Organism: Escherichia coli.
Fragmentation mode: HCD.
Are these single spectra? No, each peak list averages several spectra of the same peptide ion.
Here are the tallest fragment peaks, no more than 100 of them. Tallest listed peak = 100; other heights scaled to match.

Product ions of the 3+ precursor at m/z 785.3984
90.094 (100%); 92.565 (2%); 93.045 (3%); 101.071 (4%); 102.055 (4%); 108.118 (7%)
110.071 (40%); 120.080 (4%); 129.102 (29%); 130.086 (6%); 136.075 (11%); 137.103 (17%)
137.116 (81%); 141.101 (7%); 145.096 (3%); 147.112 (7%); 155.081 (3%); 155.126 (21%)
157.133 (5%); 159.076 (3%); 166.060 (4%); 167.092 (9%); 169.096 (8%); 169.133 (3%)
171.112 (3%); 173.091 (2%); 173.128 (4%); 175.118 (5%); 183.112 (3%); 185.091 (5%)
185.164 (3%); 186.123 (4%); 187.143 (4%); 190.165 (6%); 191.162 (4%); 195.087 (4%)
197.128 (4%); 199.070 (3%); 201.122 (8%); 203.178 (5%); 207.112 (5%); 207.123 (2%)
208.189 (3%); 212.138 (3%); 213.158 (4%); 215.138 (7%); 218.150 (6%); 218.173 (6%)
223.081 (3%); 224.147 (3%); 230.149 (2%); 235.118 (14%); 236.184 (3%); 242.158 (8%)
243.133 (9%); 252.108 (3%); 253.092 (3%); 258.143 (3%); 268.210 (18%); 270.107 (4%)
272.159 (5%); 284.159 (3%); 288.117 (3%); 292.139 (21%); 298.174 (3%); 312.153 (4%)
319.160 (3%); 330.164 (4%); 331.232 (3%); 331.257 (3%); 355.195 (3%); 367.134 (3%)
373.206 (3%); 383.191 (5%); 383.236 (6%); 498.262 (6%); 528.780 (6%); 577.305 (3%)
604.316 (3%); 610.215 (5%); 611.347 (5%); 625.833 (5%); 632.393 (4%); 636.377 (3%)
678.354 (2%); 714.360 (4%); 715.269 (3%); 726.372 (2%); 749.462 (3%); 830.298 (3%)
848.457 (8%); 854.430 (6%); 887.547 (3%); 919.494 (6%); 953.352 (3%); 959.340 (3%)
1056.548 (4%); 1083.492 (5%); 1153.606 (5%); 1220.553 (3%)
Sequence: K[Label:13C(6)15N(2)]VLESAIANAEHNDGADIDDLK[Label:13C(6)15N(2)]
P(correct): 99%
Alternative assignments: none in contention
Modified residues: a heavy SILAC label on K1 and a heavy SILAC label on K22
Molecular formula: C86[13C]12H160N24[15N]4O38
Matched intensity: 30%
Bonds covered: 12 of 21
Protein: Large ribosomal subunit protein uL22 (rplV, P61175)
Taxon: Escherichia coli
Residues whose order the peaks leave open: K1-V2, L3-A6, A8-E11, N13-D14, G15-A16
Peak assignments: 137.116 y1-H2O, 110.071 immonium H, 155.126 y1, 268.210 y2, 218.173 b2-H2O, 498.262 y4, 854.430 y8, 383.236 y3, 611.347 y5, 1083.492 y10, 102.055 immonium E, 1220.553 y11, 236.184 b2, 331.257 b3-H2O, 208.189 a2, 636.377 b6, 749.462 b7, 726.372 y6